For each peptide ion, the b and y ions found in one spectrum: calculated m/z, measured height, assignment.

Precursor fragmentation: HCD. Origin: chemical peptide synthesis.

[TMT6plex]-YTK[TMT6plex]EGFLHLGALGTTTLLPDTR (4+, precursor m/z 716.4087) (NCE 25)
[175.119]=4.0 <y1>
[276.167]=15.0 <y2>
[478.943]=10.0 <b8³⁺>
[488.246]=21.0 <y4>
[516.638]=7.0 <b9³⁺>
[535.645]=9.0 <b10³⁺>
[559.324]=32.0 <b11³⁺>
[597.019]=27.0 <b12³⁺>
[601.330]=16.0 <y5>
[616.026]=19.0 <b13³⁺>
[649.381]=9.0 <b7²⁺>
[649.708]=9.0 <b14³⁺>
[658.364]=3.0 <y13²⁺>
[683.391]=14.0 <b15³⁺>
[714.414]=11.0 <y6>
[717.073]=100.0 <b16³⁺>
[717.911]=11.0 <b8²⁺>
[754.768]=15.0 <b17³⁺>
[792.463]=20.0 <b18³⁺>
[815.462]=13.0 <y7>
[838.482]=5.0 <b11²⁺>
[863.156]=8.0 <b20³⁺>
[895.024]=3.0 <b12²⁺>
[916.510]=12.0 <y8>
[923.535]=4.0 <b13²⁺>
[974.059]=3.0 <b14²⁺>
[1017.557]=9.0 <y9>
[1074.579]=23.0 <y10>
[1187.663]=5.0 <y11>
[1315.722]=4.0 <y13>

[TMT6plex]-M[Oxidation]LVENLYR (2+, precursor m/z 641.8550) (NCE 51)
[175.119]=100.0 <y1>
[338.182]=17.0 <y2>
[377.206]=16.0 <b1>
[451.266]=11.0 <y3>
[490.290]=9.0 <b2>
[565.309]=19.0 <y4>
[589.358]=4.0 <b3>
[694.352]=6.0 <y5>
[718.401]=10.0 <b4>
[793.420]=4.0 <y6>
[906.504]=4.0 <y7>

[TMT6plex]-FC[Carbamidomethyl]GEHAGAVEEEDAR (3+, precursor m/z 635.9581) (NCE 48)
[175.119]=40.0 <y1>
[246.156]=100.0 <y2>
[361.183]=8.0 <y3>
[377.239]=25.0 <b1>
[430.700]=40.0 <b5²⁺>
[466.218]=6.0 <b6²⁺>
[490.226]=4.0 <y4>
[494.729]=13.0 <b7²⁺>
[530.248]=2.0 <b8²⁺>
[537.269]=26.0 <b2>
[594.291]=36.0 <b3>
[619.268]=6.0 <y5>
[723.333]=80.0 <b4>
[748.311]=5.0 <y6>
[847.379]=3.0 <y7>
[860.392]=2.0 <b5>
[918.416]=2.0 <y8>
[975.438]=6.0 <y9>
[1046.475]=3.0 <y10>

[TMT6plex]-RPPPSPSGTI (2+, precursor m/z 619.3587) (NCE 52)
[132.102]=39.0 <y1>
[233.150]=29.0 <y2>
[382.734]=21.0 <b5²⁺>
[386.271]=100.0 <b1>
[431.261]=11.0 <b6²⁺>
[474.256]=23.0 <y5>
[474.777]=13.0 <b7²⁺>
[483.324]=7.0 <b2>
[503.288]=5.0 <b8²⁺>
[561.288]=5.0 <y6>
[658.341]=6.0 <y7>
[755.393]=25.0 <y8>
[764.462]=15.0 <b5>
[852.446]=8.0 <y9>
[948.546]=5.0 <b7>

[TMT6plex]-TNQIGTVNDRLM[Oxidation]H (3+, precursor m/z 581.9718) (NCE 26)
[156.077]=75.0 <y1>
[573.319]=100.0 <b3>
[686.403]=12.5 <b4>
[743.425]=12.5 <b5>
[794.919]=50.0 <b12²⁺>
[801.367]=37.5 <y6>
[844.473]=12.5 <b6>
[900.436]=12.5 <y7>
[1058.505]=25.0 <y9>

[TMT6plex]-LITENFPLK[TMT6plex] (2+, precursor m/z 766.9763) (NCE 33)
[343.254]=84.0 <b1>
[376.276]=54.0 <y1>
[456.338]=59.0 <b2>
[489.360]=5.0 <y2>
[557.386]=20.0 <b3>
[586.413]=100.0 <y3>
[686.429]=27.0 <b4>
[733.481]=24.0 <y4>
[800.472]=35.0 <b5>
[847.524]=20.0 <y5>
[947.540]=30.0 <b6>
[976.567]=10.0 <y6>
[1044.593]=2.0 <b7>
[1077.614]=26.0 <y7>
[1157.677]=7.0 <b8>
[1190.698]=18.0 <y8>

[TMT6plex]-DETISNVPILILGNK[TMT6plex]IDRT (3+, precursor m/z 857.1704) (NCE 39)
[276.167]=46.0 <y2>
[345.197]=26.0 <b1>
[391.194]=3.0 <y3>
[474.240]=22.0 <b2>
[488.293]=2.0 <y6²⁺>
[504.278]=4.0 <y4>
[516.804]=5.0 <y7²⁺>
[573.346]=6.0 <y8²⁺>
[575.287]=51.0 <b3>
[629.888]=6.0 <y9²⁺>
[686.430]=12.0 <y10²⁺>
[688.371]=38.0 <b4>
[742.972]=2.0 <y11²⁺>
[775.404]=37.0 <b5>
[791.498]=29.0 <y12²⁺>
[841.032]=4.0 <y13²⁺>
[889.446]=100.0 <b6>
[941.570]=5.0 <y15²⁺>
[975.578]=5.0 <y6>
[988.515]=69.0 <b7>
[1032.600]=29.0 <y7>
[1033.617]=12.0 <b15²⁺>
[1145.684]=31.0 <y8>
[1147.672]=8.0 <b17²⁺>
[1198.652]=11.0 <b9>
[1258.768]=21.0 <y9>
[1371.852]=17.0 <y10>
[1484.936]=6.0 <y11>
[1581.989]=31.0 <y12>

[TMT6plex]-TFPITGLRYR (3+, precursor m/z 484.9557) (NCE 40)
[175.119]=36.0 <y1>
[331.218]=25.0 <b1>
[332.698]=3.0 <y5²⁺>
[338.182]=7.0 <y2>
[383.222]=3.0 <y6²⁺>
[439.764]=1.0 <y7²⁺>
[478.286]=100.0 <b2>
[488.290]=23.0 <y8²⁺>
[494.283]=1.0 <y3>
[561.825]=9.0 <y9²⁺>
[575.339]=2.0 <b3>
[664.389]=7.0 <y5>
[688.423]=5.0 <b4>
[765.437]=8.0 <y6>
[846.492]=2.0 <b6>
[878.521]=3.0 <y7>
[975.573]=7.0 <y8>

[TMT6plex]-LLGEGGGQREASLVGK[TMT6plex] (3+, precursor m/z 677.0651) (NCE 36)
[266.686]=2.0 <y3²⁺>
[343.254]=90.0 <b1>
[376.276]=22.0 <y1>
[433.297]=100.0 <y2>
[456.338]=45.0 <b2>
[513.360]=15.0 <b3>
[532.366]=64.0 <y3>
[544.835]=5.0 <y8²⁺>
[549.317]=28.0 <b9²⁺>
[608.864]=3.0 <y9²⁺>
[613.838]=14.0 <b10²⁺>
[637.375]=4.0 <y10²⁺>
[642.402]=45.0 <b4>
[645.450]=24.0 <y4>
[649.357]=8.0 <b11²⁺>
[665.886]=5.0 <y11²⁺>
[692.873]=14.0 <b12²⁺>
[694.396]=67.0 <y12²⁺>
[699.424]=12.0 <b5>
[732.482]=32.0 <y5>
[749.415]=16.0 <b13²⁺>
[756.445]=17.0 <b6>
[758.918]=9.0 <y13²⁺>
[787.428]=65.0 <y14²⁺>
[798.949]=17.0 <b14²⁺>
[803.519]=26.0 <y6>
[813.467]=16.0 <b7>
[827.460]=7.0 <b15²⁺>
[843.970]=91.0 <y15²⁺>
[932.561]=19.0 <y7>
[941.525]=16.0 <b8>
[1226.669]=2.0 <b10>
[1387.786]=1.0 <y12>
[1497.822]=2.0 <b13>
[1516.828]=1.0 <y13>
[1596.891]=2.0 <b14>